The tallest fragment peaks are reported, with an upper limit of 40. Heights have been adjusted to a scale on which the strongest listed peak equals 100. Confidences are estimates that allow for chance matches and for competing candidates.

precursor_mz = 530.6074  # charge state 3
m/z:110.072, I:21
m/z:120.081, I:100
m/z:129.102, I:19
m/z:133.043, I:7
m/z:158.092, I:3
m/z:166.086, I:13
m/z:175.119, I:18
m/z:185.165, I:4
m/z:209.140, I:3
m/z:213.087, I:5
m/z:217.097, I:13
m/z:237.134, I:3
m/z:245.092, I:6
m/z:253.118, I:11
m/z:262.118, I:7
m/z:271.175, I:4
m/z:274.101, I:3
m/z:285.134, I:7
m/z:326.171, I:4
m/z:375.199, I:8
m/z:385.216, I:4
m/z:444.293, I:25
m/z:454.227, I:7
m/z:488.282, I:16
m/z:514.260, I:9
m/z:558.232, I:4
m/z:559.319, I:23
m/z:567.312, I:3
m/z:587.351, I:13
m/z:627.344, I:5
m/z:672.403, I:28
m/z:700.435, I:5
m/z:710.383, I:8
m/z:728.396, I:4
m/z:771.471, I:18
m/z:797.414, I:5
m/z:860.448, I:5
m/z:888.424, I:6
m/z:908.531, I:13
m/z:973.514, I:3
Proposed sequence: FNTGDFHVIN(+0.98)GVLR
Probability correct: 99%
PTMs: deamidation on N10 | Elemental formula: C72H108N20O21 | Calculated monoisotopic mass: 1588.7998 Da | Precursor error: +0.4 ppm | Backbone bonds with an ion: 7 of 13 | Measured neutral mass: 1588.800 Da | Order taken from the database: F1-N2, T3-F6, G11-L13
Marked peaks: 120.081 [F immonium]; 672.403 [y6]; 444.293 [y4]; 559.319 [y5]; 110.072 [H immonium]; 175.119 [y1]; 771.471 [y7]; 908.531 [y8]; 262.118 [b2]; 285.134 [internal FH]; 245.092 [b2-NH3]; 271.175 [y2-NH3]; 209.140 [internal HV-CO]; 237.134 [internal HV]; 274.101 [internal TGD]; 158.092 [y1-NH3]

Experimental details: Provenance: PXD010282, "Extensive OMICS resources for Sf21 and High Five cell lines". The study's record names Spodoptera frugiperda and Trichoplusia ni. The sample: strain: Sf21; material: cells; extract: tryptic peptides, high pH reversed-phase prefractionated; method: MaxQuant Andromeda peak list, HCD FTMS. Digestion: trypsin. The peak lists were processed by MaxQuant, which moves fragments of known charge to their 1+ m/z.